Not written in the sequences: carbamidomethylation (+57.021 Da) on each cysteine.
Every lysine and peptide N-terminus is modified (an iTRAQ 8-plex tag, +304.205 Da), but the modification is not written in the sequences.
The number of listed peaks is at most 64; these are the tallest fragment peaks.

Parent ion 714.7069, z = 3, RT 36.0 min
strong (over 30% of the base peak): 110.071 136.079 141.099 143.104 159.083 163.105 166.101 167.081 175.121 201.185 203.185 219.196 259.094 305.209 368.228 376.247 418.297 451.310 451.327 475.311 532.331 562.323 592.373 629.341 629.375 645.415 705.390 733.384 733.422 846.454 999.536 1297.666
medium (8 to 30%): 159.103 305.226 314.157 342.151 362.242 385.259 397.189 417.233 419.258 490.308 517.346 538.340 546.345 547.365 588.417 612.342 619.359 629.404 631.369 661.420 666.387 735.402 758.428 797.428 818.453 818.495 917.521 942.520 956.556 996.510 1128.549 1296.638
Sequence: AWGNIPAEGPSEPFPLR
Assignment confidence: 99%
Modifications: only the fixed ones | Calculated mass: 2141.1212 Da | Error: -10.4 ppm | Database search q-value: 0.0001 | Neutral mass: 2141.099 Da
Ion assignments:
175.121,y1
385.259,y3
532.331,y4
629.375,y5
758.428,y6
942.520,y8
999.536,y9
1128.549,y10
1296.638,y12
376.247,b1
562.323,b2
619.359,b3
733.384,b4
1297.666,b10
368.228,y3-NH3
612.342,y5-NH3

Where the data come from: Biological source: Arachis hypogaea. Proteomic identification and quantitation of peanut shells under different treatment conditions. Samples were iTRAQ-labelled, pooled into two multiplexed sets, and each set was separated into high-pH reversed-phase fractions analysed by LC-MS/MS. Sample details: run type: fraction series; material: shell; extract: high-pH reversed-phase peptide fraction; itraq channels: mixed treatment conditions. Enzyme used for proteolysis: trypsin. Instrument | TripleTOF 5600.